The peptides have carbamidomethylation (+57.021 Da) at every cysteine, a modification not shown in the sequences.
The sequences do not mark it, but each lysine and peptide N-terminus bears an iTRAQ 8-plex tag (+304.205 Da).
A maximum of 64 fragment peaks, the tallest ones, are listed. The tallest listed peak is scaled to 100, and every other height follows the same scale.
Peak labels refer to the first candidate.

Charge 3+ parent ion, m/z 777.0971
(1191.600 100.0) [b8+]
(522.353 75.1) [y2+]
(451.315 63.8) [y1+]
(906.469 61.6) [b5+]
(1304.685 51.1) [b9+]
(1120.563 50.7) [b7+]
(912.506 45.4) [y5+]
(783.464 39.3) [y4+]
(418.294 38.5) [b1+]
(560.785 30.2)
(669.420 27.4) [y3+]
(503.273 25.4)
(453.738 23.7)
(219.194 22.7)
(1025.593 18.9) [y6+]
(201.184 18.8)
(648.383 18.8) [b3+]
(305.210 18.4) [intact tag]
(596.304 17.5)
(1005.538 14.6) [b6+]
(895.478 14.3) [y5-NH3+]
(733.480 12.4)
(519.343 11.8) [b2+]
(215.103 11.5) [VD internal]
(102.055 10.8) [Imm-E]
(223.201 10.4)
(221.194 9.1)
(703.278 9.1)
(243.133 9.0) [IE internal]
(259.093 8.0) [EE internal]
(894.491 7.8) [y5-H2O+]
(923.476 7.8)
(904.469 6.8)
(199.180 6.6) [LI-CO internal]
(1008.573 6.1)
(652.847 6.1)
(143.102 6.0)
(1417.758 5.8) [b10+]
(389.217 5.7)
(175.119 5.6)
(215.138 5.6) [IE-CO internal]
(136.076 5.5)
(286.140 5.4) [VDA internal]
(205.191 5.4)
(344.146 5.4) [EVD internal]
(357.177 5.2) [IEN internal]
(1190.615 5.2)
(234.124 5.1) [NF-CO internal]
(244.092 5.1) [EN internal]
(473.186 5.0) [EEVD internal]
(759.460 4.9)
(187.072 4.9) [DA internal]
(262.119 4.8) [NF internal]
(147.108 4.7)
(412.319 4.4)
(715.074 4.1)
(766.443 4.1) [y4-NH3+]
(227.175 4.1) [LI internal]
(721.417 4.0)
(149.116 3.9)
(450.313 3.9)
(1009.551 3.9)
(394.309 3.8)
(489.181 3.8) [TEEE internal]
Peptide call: LTEEEVDALIENFAK
Conf.: almost certain, 99%
Competing matches: -
PTMs: only the fixed ones | Chemical formula: C90[13C]14H169N23[15N]2O34 | Calculated monoisotopic mass: 2328.2674 Da | Bonds covered: 13 of 14 | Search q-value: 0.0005 | From protein: Uncharacterized protein (PTTT1_LOCUS26136, A0A8J9TNI0) | Observed mass: 2328.269 Da | Order not fixed by the main ion series: none

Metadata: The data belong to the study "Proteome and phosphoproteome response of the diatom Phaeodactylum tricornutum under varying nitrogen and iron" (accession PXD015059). In terms of species, the sample is from Phaeodactylum tricornutum. Experimental condition: material: cells. The protease used was trypsin. Note that the instrument was LTQ Orbitrap Velos.